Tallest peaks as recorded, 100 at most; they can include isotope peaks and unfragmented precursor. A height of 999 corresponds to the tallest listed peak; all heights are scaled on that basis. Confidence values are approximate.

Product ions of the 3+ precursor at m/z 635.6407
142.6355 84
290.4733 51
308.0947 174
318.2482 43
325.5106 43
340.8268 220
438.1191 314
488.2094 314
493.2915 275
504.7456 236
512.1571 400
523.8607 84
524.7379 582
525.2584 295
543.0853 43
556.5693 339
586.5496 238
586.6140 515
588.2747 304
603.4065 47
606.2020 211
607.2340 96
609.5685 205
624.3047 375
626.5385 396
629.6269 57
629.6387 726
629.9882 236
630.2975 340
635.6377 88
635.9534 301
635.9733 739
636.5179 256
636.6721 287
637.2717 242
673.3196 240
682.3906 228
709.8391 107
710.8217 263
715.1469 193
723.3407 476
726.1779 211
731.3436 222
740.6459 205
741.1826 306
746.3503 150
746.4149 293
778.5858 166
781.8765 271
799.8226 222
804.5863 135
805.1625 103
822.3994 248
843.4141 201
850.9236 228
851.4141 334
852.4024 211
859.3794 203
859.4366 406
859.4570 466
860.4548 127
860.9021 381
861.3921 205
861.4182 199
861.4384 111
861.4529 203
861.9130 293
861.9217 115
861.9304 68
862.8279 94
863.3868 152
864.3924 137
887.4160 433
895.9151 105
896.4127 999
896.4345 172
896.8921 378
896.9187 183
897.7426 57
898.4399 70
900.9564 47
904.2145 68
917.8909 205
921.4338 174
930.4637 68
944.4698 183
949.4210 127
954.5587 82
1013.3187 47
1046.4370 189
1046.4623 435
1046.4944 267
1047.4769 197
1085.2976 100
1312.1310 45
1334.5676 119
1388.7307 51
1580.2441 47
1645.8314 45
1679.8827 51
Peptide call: IASGRPYNPSMSRPDAW (0.99)
Chemical formula: C83H125N25O25S
Monoisotopic mass: 1903.8999 Da
Error: +0.2 ppm
Intensity explained: 22%
Bond coverage: 8 of 16
Protein's organism: Mus musculus
Stretches of unproven order: S3-R5, P6-N8, S10-M11, S12-R13, P14-A16
Marked peaks: 488.2094 = y4; 629.6387 = parent-H2O+++; 635.6377 = parent+++; 710.8217 = y12++; 731.3436 = y6; 850.9236 = b16++; 859.4366 = b8; 860.9021 = y15++; 887.4160 = y16-H2O++; 896.4127 = y16++; 896.9187 = y16++ 13C; 949.4210 = y8; 1046.4623 = y9

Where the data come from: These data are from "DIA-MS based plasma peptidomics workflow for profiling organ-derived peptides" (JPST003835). Sample: Mus musculus. Sample preparation did not include digestion with a protease. The data come from timsTOF HT.